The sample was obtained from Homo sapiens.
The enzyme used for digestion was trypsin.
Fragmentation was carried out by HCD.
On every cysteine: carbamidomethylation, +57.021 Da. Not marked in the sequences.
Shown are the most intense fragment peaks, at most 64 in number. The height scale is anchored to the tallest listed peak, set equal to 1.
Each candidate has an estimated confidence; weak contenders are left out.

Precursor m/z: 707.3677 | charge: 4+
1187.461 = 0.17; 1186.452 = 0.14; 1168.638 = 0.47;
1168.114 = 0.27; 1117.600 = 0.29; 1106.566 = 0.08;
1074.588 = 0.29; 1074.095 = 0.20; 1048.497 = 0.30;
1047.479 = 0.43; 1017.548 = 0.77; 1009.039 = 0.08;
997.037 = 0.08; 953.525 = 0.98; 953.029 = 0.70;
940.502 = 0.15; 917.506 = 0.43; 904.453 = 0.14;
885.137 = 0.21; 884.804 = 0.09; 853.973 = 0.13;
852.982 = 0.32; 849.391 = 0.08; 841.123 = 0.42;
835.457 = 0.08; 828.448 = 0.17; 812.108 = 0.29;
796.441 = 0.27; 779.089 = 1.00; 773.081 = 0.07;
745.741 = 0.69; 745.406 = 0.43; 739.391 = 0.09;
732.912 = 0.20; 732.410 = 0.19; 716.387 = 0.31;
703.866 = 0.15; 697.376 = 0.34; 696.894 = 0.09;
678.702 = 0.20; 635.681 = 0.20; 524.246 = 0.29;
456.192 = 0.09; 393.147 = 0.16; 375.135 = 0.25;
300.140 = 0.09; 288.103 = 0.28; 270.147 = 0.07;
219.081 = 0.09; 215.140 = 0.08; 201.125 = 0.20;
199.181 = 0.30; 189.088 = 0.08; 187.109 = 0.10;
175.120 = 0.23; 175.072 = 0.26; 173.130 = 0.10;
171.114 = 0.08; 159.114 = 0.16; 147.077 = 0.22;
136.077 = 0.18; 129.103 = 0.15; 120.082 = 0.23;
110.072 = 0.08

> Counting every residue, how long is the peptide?
Number of residues: 25.

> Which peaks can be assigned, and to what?
  175.120 y1
  696.894 y11^2
  732.410 y12^2
  796.441 y13^2
  852.982 y14^2
  917.506 y15^2
  953.029 y16^2
  635.681 y16^3
  1017.548 y17^2
  678.702 y17^3
  1074.095 y18^2
  716.387 y18^3
  1117.600 y19^2
  745.406 y19^3
  1168.114 y20^2
  779.089 y20^3
  812.108 y21^3
  841.123 y22^3
  884.804 y23^3
  175.072 b2
  393.147 b4
  1009.039 y17-NH3^2
  288.103 b3-H2O
  375.135 b4-H2O
  147.077 a2
  159.114 int SV-CO
  173.130 int VT-CO
  187.109 int SV
  189.088 int TS
  201.125 int VT
  219.081 int SM
  110.072 H immonium
  732.912 y12^2 isotope
  745.741 y19^3 isotope
  885.137 y23^3 isotope
  953.525 y16^2 isotope
  1074.588 y18^2 isotope

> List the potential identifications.
SSMSVTSLEAELQAKIQESHPELRR (confidence 99%)

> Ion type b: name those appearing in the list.
b2 and b4.

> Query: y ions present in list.
y1, y11, y12, y13, y14, y15, y16, y17, y18, y19, y20, y21, y22 and y23.